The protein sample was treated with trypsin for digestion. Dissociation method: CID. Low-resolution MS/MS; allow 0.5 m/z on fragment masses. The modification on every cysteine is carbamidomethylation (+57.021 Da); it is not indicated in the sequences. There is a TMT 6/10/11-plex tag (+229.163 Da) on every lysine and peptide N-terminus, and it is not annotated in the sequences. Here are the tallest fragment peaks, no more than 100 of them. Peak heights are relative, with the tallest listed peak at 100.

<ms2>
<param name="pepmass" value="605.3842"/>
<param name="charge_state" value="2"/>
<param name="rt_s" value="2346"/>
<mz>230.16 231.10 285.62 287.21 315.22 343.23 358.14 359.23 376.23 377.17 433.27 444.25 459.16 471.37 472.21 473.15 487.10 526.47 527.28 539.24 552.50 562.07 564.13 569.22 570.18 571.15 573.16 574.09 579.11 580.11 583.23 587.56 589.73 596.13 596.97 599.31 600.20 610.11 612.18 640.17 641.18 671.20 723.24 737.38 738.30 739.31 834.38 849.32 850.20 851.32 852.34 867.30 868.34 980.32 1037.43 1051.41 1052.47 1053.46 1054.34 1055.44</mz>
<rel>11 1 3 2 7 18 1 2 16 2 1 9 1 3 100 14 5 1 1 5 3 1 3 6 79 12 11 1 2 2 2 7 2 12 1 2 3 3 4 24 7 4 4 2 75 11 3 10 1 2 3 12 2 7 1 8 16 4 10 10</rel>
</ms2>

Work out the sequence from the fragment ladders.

The precursor appears at m/z 605.3842 with charge 2+; its neutral mass is 1208.754 Da.

Take water plus a proton (19.018) as the start and read the y series from the C-terminus:
y1 376.23: +357.21 = K(+229.16)
y3 570.18: +193.95 = a gap consistent with G + H, or P + P
y5 738.30: +168.12 = a gap consistent with A + P
y6 867.30: +129.00 = E
Gap from the last y ion to MH+: 342.46 = L/I with the terminal +229.16

The b ions, taken from the N-terminus, build up from a proton (1.007):
b1 343.23: +342.22 = L/I with the terminal +229.16
b2 472.21: +128.98 = E
b3 569.22: +97.01 = P
b4 640.17: +70.95 = A
b5 737.38: +97.21 = P
b6 834.38: +97.00 = P
Taking water and the last b ion from MH+ leaves 357.37 = K(+229.16)

The matching sequence is LEPAPPK, which has a calculated mass of 1208.753 Da. The ladders do not distinguish L from I.

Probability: 0.99
Interpreted peaks:
mz,ion
376.23,y1+
570.18,y3+
738.30,y5+
867.30,y6+
343.23,b1+
472.21,b2+
569.22,b3+
640.17,b4+
737.38,b5+
834.38,b6+
849.32,y6-H2O+
315.22,a1+
444.25,a2+
612.18,a4+
596.13,p-H2O++
377.17,y1+ M+1
571.15,y3+ M+1
739.31,y5+ M+1
850.20,y6-H2O+ M+1
868.34,y6+ M+1